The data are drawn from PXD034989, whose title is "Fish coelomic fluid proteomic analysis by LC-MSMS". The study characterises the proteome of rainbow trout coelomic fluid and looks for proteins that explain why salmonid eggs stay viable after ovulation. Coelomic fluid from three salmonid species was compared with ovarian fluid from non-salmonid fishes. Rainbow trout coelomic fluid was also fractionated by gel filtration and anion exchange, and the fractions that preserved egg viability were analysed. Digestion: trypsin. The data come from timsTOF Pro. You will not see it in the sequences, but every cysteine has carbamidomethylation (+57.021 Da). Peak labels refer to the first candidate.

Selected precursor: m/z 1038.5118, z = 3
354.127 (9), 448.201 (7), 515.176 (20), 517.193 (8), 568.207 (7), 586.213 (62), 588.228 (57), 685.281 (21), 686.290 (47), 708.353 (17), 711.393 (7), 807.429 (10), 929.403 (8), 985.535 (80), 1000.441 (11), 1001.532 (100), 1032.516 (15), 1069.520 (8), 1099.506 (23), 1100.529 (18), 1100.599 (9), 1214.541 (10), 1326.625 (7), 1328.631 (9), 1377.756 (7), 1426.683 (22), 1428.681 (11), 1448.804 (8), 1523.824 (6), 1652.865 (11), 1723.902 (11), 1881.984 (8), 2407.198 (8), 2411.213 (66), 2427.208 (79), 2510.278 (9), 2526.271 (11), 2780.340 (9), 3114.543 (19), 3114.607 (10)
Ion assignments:
448.201	y4+
708.353	y6+ +FI
807.429	y7+ +V
1069.520	y9+ +DF
1523.824	b15+
1652.865	b16+ +E
1723.902	b17+ +A
1881.984	b19+ +GT
1377.756	b13-H2O+
1448.804	b14-H2O+
1032.516	prec-H2O+++
Likeliest peptide: LKPAAETLDELLTAGEAGTYDFVFIDADK
Probability correct: 0.90
Alternatives: none
Monoisotopic mass: 3112.5492 Da
Precursor error: -11.4 ppm
Share of listed intensity explained: 13%
Backbone bonds with an ion: 8 of 28
Measured neutral mass: 3112.514 Da